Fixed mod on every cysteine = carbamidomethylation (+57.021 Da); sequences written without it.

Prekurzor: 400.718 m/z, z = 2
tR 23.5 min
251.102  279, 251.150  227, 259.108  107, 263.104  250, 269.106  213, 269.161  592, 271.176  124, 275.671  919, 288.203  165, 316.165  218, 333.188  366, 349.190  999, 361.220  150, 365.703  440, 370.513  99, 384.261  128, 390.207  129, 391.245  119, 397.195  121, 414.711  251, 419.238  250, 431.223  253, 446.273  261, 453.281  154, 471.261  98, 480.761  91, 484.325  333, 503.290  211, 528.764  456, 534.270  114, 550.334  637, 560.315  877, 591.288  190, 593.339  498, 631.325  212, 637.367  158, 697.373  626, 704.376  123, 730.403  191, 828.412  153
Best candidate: YSPALHL
P(correct): 0.95
Chemical formula: C38H57N9O10
Calculated mass: 799.4228 Da
Matched intensity: 27%
Protein match: adenosine deaminase (add, Q1DC52)
Protein positions: 102-108
Precursor neutral mass: 799.421 Da
Peptide ends: one end was not made by the enzyme
Order not fixed by the main ion series: A4-L5, H6-L7
Peak identities: b2 251.102; y2-H2O 251.150; y2 269.161; y5++ 275.671; int. PALH 419.238; y4 453.281; y5 550.334; y6 637.367

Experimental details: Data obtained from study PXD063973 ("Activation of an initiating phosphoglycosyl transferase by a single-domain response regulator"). The sample derives from Myxococcus xanthus DK 1622. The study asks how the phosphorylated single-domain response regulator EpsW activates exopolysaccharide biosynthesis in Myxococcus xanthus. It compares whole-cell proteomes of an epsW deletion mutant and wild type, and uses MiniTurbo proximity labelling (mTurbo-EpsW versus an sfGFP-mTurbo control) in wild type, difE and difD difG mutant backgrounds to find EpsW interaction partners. Experimental condition: strain: DK1622 background; material: cells. Enzyme used for proteolysis: trypsin. MS2 spectra: HCD, acquired on Orbitrap Exploris 480.